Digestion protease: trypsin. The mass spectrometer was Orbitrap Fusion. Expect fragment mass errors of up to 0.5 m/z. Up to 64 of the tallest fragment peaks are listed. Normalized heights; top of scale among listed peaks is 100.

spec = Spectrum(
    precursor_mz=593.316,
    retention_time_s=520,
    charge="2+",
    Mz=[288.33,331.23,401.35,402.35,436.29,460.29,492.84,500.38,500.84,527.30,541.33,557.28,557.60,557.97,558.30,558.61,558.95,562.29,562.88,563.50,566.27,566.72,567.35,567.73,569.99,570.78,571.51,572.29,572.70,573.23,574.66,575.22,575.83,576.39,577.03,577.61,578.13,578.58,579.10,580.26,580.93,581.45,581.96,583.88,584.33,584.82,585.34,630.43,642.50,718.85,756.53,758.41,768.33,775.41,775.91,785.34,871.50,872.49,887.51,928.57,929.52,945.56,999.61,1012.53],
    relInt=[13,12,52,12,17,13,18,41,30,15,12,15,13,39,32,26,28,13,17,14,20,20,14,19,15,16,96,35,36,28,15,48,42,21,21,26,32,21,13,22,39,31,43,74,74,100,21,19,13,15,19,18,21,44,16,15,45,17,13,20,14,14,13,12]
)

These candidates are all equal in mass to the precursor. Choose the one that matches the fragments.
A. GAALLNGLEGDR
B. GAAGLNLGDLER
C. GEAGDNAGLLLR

Best fit: C
Matches among the b and y ions: 0 for A, 1 for B and 11 for C.

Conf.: 0.99
Interpreted peaks: 288.33 [y2]; 401.35 [y3]; 402.35 [y3 iso1]; 436.29 [y8++]; 500.38 [y10++]; 527.30 [b6-NH3]; 571.51 [y5]; 584.33 [parent-H2O++]; 642.50 [y6]; 756.53 [y7]; 768.33 [b9-NH3]; 785.34 [b9]; 871.50 [y8]; 872.49 [y8 iso1]; 928.57 [y9]; 929.52 [y9 iso1]; 999.61 [y10]